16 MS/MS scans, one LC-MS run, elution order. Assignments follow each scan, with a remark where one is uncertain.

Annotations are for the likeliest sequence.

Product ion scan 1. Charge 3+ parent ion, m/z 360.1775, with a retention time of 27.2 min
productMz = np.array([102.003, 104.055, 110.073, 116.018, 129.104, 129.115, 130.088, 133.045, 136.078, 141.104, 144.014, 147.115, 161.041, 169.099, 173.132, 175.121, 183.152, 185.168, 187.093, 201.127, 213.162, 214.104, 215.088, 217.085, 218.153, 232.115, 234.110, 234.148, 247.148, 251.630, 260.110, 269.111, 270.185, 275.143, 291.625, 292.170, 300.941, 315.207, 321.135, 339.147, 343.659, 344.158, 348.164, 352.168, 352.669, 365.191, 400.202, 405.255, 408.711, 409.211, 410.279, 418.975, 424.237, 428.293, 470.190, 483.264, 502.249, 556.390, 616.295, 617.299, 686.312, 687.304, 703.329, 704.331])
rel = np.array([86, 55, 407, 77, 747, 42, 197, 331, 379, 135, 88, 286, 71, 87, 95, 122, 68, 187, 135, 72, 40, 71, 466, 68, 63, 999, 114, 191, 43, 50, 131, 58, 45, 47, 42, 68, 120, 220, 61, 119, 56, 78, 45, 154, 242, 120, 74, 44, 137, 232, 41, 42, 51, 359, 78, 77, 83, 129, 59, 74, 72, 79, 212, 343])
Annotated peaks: 147.115 (y1 +K), 234.148 (y2 +S), 365.191 (y3 +M), 502.249 (y4 +H), 251.630 (y4++), 616.295 (y5 +N), 703.329 (y6 +S), 352.168 (y6++), 408.711 (y7++ +L), 260.110 (b2 +C[Carbamidomethyl]V), 129.104 (y1-H2O), 130.088 (y1-NH3), 348.164 (y3-NH3), 133.045 (a1), 232.115 (a2), 321.135 (int(SNH-H2O)), 339.147 (int(SNH)), 470.190 (int(SNHM)), 104.055 (Imm-M), 110.073 (Imm-H), 352.669 (y6++ 13C), 409.211 (y7++ 13C), 617.299 (y5 13C), 704.331 (y6 13C)
Peptide matches:
  C[Carbamidomethyl]VLSNHMSK isolated at M+3	highly likely
Modifications: carbamidomethylation on C1; Backbone bonds with an ion: 7 of 8; Organism: Brochothrix thermosphacta; Residues whose order the peaks leave open: C1-V2

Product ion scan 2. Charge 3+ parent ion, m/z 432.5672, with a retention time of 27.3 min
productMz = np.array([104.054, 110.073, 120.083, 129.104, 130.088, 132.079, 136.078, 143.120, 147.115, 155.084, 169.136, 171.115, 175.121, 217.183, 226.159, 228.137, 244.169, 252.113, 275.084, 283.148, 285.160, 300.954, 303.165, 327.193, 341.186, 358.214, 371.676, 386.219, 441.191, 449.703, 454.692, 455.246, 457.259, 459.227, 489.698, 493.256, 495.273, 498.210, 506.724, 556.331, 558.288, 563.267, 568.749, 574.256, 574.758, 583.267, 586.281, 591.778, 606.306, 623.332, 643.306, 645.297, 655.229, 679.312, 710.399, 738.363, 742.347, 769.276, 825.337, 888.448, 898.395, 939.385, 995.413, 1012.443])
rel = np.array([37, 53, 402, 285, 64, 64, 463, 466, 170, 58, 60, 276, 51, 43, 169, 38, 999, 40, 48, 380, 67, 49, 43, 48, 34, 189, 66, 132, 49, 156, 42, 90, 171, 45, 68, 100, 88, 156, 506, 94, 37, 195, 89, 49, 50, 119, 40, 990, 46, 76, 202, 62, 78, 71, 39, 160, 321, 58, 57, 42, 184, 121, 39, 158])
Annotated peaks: 175.121 (y1 +R), 386.219 (y3 +PN), 457.259 (y4 +A), 556.331 (y5 +V), 327.193 (y6++ +P), 710.399 (y7 +G), 493.256 (y10++ +GSM), 455.246 (b4), 586.281 (b5 +M), 643.306 (b6 +G), 558.288 (a5), 104.054 (Imm-M)
Peptide matches:
  [Carbamidomethyl]-RPGSMGPVAPNR	less likely

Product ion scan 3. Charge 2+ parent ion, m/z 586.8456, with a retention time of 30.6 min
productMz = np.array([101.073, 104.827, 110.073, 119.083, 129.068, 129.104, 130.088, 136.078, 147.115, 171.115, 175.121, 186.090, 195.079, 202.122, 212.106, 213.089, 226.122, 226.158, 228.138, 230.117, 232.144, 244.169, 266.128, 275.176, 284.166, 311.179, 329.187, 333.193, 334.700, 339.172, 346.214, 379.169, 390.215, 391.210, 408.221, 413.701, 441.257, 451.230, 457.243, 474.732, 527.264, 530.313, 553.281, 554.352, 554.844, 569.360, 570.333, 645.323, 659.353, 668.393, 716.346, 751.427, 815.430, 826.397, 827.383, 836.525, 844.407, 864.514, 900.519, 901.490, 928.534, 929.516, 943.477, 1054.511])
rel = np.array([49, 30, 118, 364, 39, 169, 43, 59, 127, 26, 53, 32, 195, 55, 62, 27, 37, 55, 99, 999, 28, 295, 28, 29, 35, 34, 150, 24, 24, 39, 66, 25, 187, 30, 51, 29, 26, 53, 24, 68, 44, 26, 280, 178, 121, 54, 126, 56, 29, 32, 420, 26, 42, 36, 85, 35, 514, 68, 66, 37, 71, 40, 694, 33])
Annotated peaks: 147.115 (y1 +K), 244.169 (y2 +P), 668.393 (b6), 334.700 (b6++), 815.430 (b7 +M[Oxidation]), 408.221 (b7++), 129.104 (y1-H2O), 130.088 (y1-NH3), 226.158 (y2-H2O), 751.427 (b7-CH4SO), 864.514 (b8-CH4SO), 101.073 (Imm-Q)
Peptide matches:
  RGVQVQM[Oxidation]IPK isolated at M+1	more likely than not

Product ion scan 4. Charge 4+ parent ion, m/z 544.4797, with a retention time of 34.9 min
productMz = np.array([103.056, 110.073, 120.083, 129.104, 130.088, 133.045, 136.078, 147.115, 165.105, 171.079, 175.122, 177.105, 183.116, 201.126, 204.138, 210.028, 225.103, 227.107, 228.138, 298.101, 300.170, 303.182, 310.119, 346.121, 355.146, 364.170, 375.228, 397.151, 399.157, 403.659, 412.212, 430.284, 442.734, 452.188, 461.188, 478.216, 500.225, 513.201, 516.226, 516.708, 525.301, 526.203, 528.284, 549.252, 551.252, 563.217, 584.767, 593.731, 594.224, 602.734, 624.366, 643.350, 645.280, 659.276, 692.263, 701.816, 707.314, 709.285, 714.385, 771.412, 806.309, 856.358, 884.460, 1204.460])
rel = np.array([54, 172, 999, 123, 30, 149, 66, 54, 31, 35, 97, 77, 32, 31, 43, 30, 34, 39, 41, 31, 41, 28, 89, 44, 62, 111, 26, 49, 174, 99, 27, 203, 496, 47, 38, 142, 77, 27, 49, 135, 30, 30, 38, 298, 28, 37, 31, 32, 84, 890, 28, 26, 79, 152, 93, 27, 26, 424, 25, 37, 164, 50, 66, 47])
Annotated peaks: 147.115 (y1 +K), 204.138 (y2 +G), 364.170 (y3 +C[Carbamidomethyl]), 478.216 (y4 +N), 549.252 (y5 +A), 709.285 (y6 +C[Carbamidomethyl]), 355.146 (y6++), 856.358 (y7 +F), 298.101 (b2 +HC[Carbamidomethyl]), 563.217 (b4 +QH), 692.263 (b5 +E), 806.309 (b6 +N), 403.659 (b6++), 452.188 (b7++ +P), 516.708 (b8++ +E), 1204.460 (b10 +GD), 602.734 (b10++), 659.276 (b11++ +L), 129.104 (y1-H2O), 130.088 (y1-NH3), 461.188 (y4-NH3), 593.731 (b10-H2O++), 594.224 (b10-NH3++), 227.107 (int(PE)), 346.121 (int(C[Carbamidomethyl]AN)), 399.157 (int(PEGD)), 110.073 (Imm-H), 120.083 (Imm-F), 133.045 (Imm-C(cam))
Peptide matches:
  HC[Carbamidomethyl]QHENPEGDLFC[Carbamidomethyl]ANC[Carbamidomethyl]GK isolated at M+2	almost certain
Modifications: carbamidomethylation on C2, carbamidomethylation on C13 and carbamidomethylation on C16; Backbone bonds with an ion: 14 of 17; Organism: Brochothrix thermosphacta; Residues whose order the peaks leave open: H1-C2, Q3-H4, G9-D10

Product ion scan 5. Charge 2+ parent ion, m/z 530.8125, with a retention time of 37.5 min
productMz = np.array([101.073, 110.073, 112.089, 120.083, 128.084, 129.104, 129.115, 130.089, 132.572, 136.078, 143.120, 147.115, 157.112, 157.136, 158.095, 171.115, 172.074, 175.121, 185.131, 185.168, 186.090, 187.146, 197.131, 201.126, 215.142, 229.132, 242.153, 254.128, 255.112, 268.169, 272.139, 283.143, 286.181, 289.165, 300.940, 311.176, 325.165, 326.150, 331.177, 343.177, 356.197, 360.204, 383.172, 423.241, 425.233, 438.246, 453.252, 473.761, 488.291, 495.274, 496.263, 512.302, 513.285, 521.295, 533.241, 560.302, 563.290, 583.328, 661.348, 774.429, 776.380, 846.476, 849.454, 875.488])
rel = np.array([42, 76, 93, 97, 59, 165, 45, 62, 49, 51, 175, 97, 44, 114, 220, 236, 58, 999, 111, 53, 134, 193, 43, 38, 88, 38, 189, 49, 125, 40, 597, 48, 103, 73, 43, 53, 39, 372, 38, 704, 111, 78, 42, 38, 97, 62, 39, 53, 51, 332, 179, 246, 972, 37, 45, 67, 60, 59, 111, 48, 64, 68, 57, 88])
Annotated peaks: 175.121 (y1 +R), 423.241 (y3 +FT), 560.302 (y4 +H), 661.348 (y5 +T), 331.177 (y5++), 774.429 (y6 +L), 875.488 (y7 +T), 438.246 (y7++), 473.761 (y8++ +A), 185.131 (b2 +LA), 286.181 (b3 +T), 157.112 (y1-H2O), 158.095 (y1-NH3), 272.139 (y4-NH3++), 268.169 (b3-H2O), 157.136 (a2), 521.295 (precursor-H2O++), 453.252 (int(TLTH)), 110.073 (Imm-H), 112.089 (Imm-R-NH3), 120.083 (Imm-F), 129.115 (Imm-R)
Peptide matches:
  LATLTHFTR isolated at M+1	almost certain
Modifications: none; Backbone bonds with an ion: 7 of 8; Residues whose order the peaks leave open: F7-T8

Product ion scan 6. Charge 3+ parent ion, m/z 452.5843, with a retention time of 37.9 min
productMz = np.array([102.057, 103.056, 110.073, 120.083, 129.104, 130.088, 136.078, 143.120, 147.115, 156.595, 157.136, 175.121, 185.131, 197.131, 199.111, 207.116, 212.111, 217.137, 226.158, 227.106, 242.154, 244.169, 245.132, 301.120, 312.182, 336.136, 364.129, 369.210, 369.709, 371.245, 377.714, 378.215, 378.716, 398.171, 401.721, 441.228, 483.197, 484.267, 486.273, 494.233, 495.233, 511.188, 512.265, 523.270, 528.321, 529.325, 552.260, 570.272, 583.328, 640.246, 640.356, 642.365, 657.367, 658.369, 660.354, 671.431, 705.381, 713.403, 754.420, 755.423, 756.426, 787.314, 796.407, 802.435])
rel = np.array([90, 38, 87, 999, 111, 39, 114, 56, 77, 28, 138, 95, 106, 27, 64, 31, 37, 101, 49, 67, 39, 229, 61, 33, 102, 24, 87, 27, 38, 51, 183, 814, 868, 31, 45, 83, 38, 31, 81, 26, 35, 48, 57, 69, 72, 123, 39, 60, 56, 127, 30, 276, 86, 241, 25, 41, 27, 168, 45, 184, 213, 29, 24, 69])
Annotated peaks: no assignments
Peptide matches: not identified

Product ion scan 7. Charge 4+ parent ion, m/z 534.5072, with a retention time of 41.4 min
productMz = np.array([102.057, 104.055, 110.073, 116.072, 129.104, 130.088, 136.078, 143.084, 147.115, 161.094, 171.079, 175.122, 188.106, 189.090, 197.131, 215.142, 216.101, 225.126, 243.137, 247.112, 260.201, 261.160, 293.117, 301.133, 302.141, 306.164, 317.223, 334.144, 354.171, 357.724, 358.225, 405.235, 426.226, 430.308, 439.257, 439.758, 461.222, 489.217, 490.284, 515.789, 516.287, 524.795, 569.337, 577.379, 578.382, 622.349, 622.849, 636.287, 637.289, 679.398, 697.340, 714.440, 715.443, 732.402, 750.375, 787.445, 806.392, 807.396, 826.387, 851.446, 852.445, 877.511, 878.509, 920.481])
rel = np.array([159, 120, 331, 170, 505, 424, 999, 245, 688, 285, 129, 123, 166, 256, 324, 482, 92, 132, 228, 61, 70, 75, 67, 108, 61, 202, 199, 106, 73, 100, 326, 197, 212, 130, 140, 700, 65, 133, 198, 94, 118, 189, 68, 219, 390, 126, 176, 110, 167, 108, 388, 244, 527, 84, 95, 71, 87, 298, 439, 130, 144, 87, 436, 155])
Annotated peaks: no assignments
Peptide matches: unassigned

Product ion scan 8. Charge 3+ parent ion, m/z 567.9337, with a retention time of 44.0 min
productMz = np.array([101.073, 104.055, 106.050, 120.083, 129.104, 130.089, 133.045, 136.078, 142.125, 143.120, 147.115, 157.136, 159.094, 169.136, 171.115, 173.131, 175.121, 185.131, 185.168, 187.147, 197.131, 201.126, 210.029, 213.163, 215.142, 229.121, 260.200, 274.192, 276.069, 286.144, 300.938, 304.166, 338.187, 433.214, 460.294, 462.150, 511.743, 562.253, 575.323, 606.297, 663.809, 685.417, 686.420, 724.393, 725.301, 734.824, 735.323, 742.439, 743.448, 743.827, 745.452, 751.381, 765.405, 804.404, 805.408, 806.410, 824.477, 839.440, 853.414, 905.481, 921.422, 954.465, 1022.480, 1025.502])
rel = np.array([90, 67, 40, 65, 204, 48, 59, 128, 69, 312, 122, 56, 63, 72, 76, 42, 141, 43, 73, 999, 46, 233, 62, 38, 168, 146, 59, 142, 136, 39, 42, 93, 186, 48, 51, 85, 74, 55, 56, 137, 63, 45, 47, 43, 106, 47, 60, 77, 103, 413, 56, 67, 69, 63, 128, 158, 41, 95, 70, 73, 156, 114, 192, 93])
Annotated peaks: 175.121 (y1 +R), 304.166 (y2 +E), 433.214 (y3 +E), 562.253 (y4 +E), 853.414 (y6 +KY), 954.465 (y7 +T), 1025.502 (y8 +A), 606.297 (y9++ +W), 663.809 (y10++ +D), 743.827 (y11++ +C[Carbamidomethyl]), 215.142 (b2 +TI), 734.824 (y11-H2O++), 197.131 (b2-H2O), 187.147 (a2), 462.150 (int(C[Carbamidomethyl]DW)), 133.045 (Imm-C(cam)), 136.078 (Imm-Y), 159.094 (Imm-W), 735.323 (y11-H2O++ 13C)
Peptide matches:
  TIC[Carbamidomethyl]DWATKYEEER isolated at M+1	almost certain
Modifications: carbamidomethylation on C3; Backbone bonds with an ion: 10 of 12; Organism: Brochothrix thermosphacta; Residues whose order the peaks leave open: T1-I2, K8-Y9

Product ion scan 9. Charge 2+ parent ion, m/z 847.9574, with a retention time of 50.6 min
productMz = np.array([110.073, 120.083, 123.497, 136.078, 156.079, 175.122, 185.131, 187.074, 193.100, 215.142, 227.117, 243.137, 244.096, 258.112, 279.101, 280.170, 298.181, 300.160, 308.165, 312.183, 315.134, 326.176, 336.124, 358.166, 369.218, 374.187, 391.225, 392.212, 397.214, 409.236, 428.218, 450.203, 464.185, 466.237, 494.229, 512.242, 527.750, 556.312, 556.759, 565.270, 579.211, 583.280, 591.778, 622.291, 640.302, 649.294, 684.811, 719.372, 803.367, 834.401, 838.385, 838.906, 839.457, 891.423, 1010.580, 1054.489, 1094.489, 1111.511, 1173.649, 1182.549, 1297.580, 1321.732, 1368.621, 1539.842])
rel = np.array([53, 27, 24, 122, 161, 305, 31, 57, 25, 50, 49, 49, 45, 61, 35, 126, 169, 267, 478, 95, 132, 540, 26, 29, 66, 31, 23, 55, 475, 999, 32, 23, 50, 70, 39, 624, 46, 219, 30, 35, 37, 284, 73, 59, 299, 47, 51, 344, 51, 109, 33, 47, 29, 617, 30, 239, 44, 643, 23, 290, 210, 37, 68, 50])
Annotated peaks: no assignments
Peptide matches: unassigned

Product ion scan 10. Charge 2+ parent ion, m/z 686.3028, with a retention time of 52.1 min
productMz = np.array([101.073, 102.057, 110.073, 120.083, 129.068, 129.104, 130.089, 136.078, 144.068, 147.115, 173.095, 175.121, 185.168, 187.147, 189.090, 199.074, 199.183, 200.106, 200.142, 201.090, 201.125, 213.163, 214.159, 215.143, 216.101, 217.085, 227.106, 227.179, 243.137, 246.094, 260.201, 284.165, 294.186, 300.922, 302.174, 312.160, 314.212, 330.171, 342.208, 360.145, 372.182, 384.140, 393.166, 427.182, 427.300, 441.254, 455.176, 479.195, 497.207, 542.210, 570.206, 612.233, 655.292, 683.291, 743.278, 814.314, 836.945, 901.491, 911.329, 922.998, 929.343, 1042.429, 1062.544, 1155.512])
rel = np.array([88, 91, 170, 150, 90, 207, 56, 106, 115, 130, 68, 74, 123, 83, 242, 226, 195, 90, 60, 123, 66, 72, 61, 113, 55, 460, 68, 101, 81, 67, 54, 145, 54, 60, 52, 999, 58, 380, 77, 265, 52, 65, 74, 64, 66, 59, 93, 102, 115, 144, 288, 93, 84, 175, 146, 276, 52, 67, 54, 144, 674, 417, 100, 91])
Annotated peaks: 360.145 (y3 +PED), 497.207 (y4 +H), 612.233 (y5 +D), 743.278 (y6 +M), 814.314 (y7 +A), 929.343 (y8 +D), 1042.429 (y9 +L), 1155.512 (y10 +L), 217.085 (b2 +DT), 330.171 (b3 +L), 479.195 (y4-H2O), 911.329 (y8-H2O), 199.074 (b2-H2O), 312.160 (b3-H2O), 189.090 (a2), 302.174 (a3), 187.147 (int(TL-CO)), 199.183 (int(LL-CO)), 215.143 (int(TL)), 227.106 (int(PE)), 227.179 (int(LL)), 342.208 (int(LLD)), 384.140 (int(MDH)), 455.176 (int(AMDH)), 102.057 (Imm-E), 110.073 (Imm-H)
Peptide matches:
  DTLLDAMDHPED	almost certain
Modifications: none; Backbone bonds with an ion: 8 of 11; Residues whose order the peaks leave open: D1-T2, P10-D12

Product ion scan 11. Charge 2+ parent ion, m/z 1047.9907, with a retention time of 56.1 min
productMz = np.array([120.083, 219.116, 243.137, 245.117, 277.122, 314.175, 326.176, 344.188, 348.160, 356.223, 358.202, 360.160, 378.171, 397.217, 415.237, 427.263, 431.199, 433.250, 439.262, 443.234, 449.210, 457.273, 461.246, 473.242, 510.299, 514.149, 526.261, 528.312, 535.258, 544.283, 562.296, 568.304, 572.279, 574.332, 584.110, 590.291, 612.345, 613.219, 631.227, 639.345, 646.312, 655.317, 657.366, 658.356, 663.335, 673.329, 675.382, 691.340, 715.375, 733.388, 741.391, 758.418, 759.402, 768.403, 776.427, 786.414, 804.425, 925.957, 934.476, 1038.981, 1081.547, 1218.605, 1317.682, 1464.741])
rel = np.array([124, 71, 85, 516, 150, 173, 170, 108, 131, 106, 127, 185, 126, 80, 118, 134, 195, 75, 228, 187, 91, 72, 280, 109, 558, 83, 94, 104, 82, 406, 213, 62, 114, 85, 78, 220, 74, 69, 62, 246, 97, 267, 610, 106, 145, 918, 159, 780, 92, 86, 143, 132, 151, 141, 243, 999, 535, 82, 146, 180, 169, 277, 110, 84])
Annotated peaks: no assignments
Peptide matches: unassigned

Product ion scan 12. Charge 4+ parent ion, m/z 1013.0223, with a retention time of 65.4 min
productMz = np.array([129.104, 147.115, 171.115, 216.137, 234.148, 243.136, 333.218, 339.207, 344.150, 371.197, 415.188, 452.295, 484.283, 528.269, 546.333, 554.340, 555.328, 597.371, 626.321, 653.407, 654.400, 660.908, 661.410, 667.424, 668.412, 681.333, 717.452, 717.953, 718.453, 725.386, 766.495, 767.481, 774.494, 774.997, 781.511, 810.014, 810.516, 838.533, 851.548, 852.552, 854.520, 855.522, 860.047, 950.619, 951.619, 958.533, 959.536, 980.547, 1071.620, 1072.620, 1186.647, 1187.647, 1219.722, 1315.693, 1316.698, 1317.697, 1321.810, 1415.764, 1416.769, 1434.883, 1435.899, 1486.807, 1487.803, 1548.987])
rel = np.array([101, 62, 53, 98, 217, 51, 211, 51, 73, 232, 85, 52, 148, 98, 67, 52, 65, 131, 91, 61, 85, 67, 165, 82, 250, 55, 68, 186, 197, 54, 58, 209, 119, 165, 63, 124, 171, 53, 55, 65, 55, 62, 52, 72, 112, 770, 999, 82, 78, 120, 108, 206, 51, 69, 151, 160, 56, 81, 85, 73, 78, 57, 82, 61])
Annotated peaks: no assignments
Peptide matches: unknown

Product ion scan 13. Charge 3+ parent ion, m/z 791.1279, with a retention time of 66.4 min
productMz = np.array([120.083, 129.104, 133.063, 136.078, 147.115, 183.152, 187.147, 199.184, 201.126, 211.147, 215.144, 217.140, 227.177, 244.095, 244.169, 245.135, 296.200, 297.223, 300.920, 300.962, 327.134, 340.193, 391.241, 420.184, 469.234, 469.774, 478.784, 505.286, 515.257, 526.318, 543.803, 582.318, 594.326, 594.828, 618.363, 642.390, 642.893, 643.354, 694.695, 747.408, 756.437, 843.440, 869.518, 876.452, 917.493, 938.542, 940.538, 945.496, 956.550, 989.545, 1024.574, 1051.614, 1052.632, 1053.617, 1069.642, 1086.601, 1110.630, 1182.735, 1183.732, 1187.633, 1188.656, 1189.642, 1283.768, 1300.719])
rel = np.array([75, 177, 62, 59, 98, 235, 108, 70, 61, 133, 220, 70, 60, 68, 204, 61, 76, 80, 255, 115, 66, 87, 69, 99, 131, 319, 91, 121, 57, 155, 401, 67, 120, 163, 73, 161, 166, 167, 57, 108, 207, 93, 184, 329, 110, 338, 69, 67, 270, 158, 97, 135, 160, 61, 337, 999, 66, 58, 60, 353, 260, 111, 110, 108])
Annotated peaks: 147.115 (y1 +K), 244.169 (y2 +P), 391.241 (y3 +F), 505.286 (y4 +N), 618.363 (y5 +I), 747.408 (y6 +E), 876.452 (y7 +E), 989.545 (y8 +I), 1086.601 (y9 +P), 543.803 (y9++), 1187.633 (y10 +T), 594.326 (y10++), 1300.719 (y11 +I), 643.354 (b6), 756.437 (b7 +L), 869.518 (b8 +L), 956.550 (b9 +S), 478.784 (b9++), 1069.642 (b10 +I), 1182.735 (b11 +I), 1283.768 (b12 +T), 642.390 (b12++), 129.104 (y1-H2O), 940.538 (y17-NH3++), 938.542 (b9-H2O), 469.774 (b9-H2O++), 1051.614 (b10-H2O), 1052.632 (b10-NH3), 526.318 (b10-H2O++), 183.152 (int(PI-CO)), 187.147 (int(IT-CO)), 199.184 (int(LL-CO)), 201.126 (int(LS)), 211.147 (int(PI)), 215.144 (int(IT)), 227.177 (int(LL)), 244.095 (int(EN)), 340.193 (int(PIE)), 469.234 (int(PIEE)), 582.318 (int(PIEEI)), 120.083 (Imm-F), 594.828 (y10++ 13C), 642.893 (b12++ 13C), 1183.732 (b11 13C)
Peptide matches:
  KTENAVLLSIITPIEEINFPK isolated at M+2	almost certain
Modifications: none; Backbone bonds with an ion: 15 of 20; Residues whose order the peaks leave open: K1-V6

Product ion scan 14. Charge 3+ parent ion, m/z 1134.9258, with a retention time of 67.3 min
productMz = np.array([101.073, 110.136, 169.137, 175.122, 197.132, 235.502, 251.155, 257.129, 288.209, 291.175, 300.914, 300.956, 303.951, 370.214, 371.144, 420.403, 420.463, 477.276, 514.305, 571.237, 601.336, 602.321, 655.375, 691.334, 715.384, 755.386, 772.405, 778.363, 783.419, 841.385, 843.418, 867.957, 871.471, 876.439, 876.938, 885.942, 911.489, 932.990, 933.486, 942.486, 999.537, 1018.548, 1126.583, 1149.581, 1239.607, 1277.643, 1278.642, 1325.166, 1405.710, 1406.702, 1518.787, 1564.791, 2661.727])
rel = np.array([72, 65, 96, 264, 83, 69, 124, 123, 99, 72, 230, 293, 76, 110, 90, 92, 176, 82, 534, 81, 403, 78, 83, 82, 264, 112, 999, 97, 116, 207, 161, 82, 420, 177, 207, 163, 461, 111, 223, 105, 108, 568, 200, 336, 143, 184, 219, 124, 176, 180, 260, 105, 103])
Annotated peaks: 175.122 (y1 +R), 288.209 (y2 +L), 514.305 (y4 +PE), 601.336 (y5 +S), 715.384 (y6 +N), 772.405 (y7 +G), 871.471 (y8 +V), 1018.548 (y9 +F), 1149.581 (y10 +M), 1277.643 (y11 +Q), 1405.710 (y12 +Q), 1518.787 (y13 +I), 251.155 (b2 +IH), 655.375 (b5 +YLQ), 783.419 (b6 +Q), 911.489 (b7 +Q), 778.363 (b13++), 1126.583 (b19++), 755.386 (y7-NH3), 876.439 (b15-H2O++), 876.938 (b15-NH3++), 932.990 (b16-H2O++), 933.486 (b16-NH3++), 169.137 (int(PV-CO)), 197.132 (int(PV)), 257.129 (int(QQ)), 370.214 (int(LQQ)), 101.073 (Imm-Q), 1278.642 (y11 13C), 1406.702 (y12 13C)
Peptide matches:
  IHYLQQQPVMDDSLTIIQQMFVGNSPELR isolated at M+2	almost certain
Modifications: none; Backbone bonds with an ion: 17 of 28; Organism: Brochothrix thermosphacta; Residues whose order the peaks leave open: I1-H2, Y3-Q5, P8-S13, L14-I16, P26-E27

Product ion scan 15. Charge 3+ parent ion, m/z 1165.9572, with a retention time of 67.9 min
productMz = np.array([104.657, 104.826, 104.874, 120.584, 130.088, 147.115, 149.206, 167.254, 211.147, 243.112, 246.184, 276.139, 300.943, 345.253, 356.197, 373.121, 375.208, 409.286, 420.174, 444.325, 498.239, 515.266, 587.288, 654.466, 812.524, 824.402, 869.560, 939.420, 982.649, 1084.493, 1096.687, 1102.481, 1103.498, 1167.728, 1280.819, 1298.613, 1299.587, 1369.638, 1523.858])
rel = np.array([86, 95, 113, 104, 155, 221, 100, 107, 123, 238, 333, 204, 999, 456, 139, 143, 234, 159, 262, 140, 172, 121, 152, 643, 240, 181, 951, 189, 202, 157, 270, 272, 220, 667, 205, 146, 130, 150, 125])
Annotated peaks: 147.115 (y1 +K), 246.184 (y2 +V), 345.253 (y3 +V), 444.325 (y4 +V), 654.466 (y6 +PL), 812.524 (y8 +GT), 869.560 (y9 +G), 982.649 (y10 +L), 1096.687 (y11 +N), 1167.728 (y12 +A), 1280.819 (y13 +I), 276.139 (b2 +QF), 375.208 (b3 +V), 824.402 (b8), 939.420 (b9 +D), 1102.481 (b10 +Y), 1298.613 (b12 +PV), 1369.638 (b13 +A), 130.088 (y1-NH3), 515.266 (b5-H2O), 587.288 (b6-NH3), 1084.493 (b10-H2O), 211.147 (int(PL)), 243.112 (int(NQ)), 356.197 (int(NQI)), 409.286 (int(PLVV))
Peptide matches:
  QFVSAAGYDYPVAC[Carbamidomethyl]ETIVNQIANLGGTPLVVVK isolated at M+2	highly likely
  QFVSAAGYDYPVAC[Carbamidomethyl]ETIVN[Deamidated]QIANLGGTPLVVVK isolated at M+1	less likely
Either deamidation, or the instrument picked a heavier isotope.
Modifications: carbamidomethylation on C14; Backbone bonds with an ion: 18 of 32; Organism: Brochothrix thermosphacta; Residues whose order the peaks leave open: Q1-F2, S4-Y8, P11-V12, C14-Q20, G26-T27, P28-L29

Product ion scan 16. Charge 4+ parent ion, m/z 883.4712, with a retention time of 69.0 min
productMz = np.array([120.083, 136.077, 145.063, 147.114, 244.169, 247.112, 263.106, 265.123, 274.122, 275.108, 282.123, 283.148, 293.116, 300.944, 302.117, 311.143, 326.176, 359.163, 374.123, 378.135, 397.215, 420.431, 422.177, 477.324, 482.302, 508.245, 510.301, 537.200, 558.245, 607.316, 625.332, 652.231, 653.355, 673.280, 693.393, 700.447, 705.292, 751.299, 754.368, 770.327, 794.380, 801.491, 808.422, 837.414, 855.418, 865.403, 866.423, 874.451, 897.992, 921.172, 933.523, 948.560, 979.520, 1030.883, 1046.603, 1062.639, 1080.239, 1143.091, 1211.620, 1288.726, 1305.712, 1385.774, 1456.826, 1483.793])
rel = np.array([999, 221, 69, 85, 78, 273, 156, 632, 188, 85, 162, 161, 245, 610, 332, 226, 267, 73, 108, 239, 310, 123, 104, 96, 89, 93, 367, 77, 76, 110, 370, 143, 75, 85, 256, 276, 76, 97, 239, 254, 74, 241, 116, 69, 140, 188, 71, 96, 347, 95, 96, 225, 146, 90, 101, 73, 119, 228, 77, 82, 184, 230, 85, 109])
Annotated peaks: 147.114 (y1 +K), 700.447 (y6), 801.491 (y7 +T), 948.560 (y8 +F), 1305.712 (y11 +DEL), 653.355 (y11++), 1143.091 (y20++), 1211.620 (y21++ +H), 921.172 (y24+++ +ILL), 1030.883 (y27+++ +DDV), 293.116 (b2 +EY), 275.108 (b2-H2O), 422.177 (b3-H2O), 537.200 (b4-H2O), 652.231 (b5-H2O), 751.299 (b6-H2O), 265.123 (a2), 378.135 (int(FDD)), 477.324 (int(ILLH)), 120.083 (Imm-F), 136.077 (Imm-Y)
Peptide matches:
  EYFDDVILLHPDYTLFGSVDELFTPQSLKK isolated at M+1	highly likely
Modifications: none; Backbone bonds with an ion: 10 of 29; Residues whose order the peaks leave open: E1-Y2, D4-V6, P11-V19, D20-L22, P25-K29

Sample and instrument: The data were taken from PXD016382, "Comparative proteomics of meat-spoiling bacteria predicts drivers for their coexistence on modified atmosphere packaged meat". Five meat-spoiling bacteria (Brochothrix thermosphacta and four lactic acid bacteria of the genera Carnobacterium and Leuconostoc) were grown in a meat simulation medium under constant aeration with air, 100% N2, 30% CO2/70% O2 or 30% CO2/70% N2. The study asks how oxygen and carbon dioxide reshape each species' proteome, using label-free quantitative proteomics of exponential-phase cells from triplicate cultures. The protein sample was treated with trypsin for digestion. The peptide ions were fragmented by HCD; the mass spectrometer was Q Exactive HF-X.